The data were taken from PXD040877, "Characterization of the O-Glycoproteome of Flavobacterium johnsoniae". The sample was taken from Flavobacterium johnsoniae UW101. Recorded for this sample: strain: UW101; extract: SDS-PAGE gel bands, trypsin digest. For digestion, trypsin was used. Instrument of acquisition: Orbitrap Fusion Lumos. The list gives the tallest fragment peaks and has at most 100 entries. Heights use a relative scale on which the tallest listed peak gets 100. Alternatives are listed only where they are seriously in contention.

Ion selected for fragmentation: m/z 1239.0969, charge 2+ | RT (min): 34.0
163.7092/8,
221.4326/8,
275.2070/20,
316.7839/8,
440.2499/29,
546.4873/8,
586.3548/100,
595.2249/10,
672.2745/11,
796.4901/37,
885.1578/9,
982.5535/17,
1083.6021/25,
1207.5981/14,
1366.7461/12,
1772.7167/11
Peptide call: ITDGESTVDESM[+15.9949]ITGEPIPVDKK
How sure: 60%
Assignments:
y(2) 275.2070
y(5) 586.3548
y(7) 796.4901
y(9) 982.5535
y(10) 1083.6021
y(13)-CH4SO 1366.7461
internal PVDK 440.2499